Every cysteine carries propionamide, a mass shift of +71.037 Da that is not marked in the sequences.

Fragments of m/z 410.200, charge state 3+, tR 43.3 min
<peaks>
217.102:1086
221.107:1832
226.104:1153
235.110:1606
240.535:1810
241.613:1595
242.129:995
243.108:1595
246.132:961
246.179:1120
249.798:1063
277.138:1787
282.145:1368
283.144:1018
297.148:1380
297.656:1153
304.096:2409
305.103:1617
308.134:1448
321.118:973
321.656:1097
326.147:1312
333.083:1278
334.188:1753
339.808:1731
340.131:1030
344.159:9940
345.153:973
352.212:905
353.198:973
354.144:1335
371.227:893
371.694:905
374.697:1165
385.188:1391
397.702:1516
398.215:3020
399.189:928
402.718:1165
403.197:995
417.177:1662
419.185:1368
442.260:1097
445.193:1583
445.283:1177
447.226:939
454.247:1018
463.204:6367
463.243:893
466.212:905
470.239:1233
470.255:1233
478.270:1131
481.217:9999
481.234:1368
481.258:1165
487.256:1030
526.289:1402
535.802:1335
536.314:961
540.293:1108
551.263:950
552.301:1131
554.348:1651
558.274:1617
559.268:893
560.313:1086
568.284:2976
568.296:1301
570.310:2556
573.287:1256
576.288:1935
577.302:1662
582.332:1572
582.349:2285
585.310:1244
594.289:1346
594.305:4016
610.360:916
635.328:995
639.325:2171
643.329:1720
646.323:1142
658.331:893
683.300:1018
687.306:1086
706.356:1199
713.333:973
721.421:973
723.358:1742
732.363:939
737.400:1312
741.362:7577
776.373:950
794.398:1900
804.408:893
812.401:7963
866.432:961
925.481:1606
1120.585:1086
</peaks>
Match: CELAFLHTSH
Estimated probability: 0.99
PTMs: only the fixed ones
Theoretical neutral mass: 1227.5706 Da
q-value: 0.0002
Species: Homo sapiens
Neutral mass: 1227.578 Da
Order not fixed by the main ion series: C1-E2, S9-H10
Fragment matches: [(481.217, "y4"), (344.159, "y3"), (812.401, "y7"), (741.362, "y6"), (463.204, "y4-H2O"), (594.305, "y5"), (398.215, "int(FLH)"), (304.096, "b2"), (576.288, "y5-H2O"), (794.398, "y7-H2O"), (723.358, "y6-H2O"), (417.177, "b3"), (925.481, "y8"), (243.108, "y2"), (397.702, "y7-H2O(2+)"), (326.147, "y3-H2O"), (297.656, "y5(2+)"), (454.247, "y8-H2O(2+)"), (463.243, "y8(2+)")]

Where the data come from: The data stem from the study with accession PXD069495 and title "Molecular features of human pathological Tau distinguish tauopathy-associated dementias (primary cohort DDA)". Sample from Homo sapiens. Sample details: material: cerebral cortex; clinical group: chronic traumatic encephalopathy; extract: sarkosyl-insoluble fraction. Digestion enzyme: trypsin. Mass spectrometer: timsTOF Pro.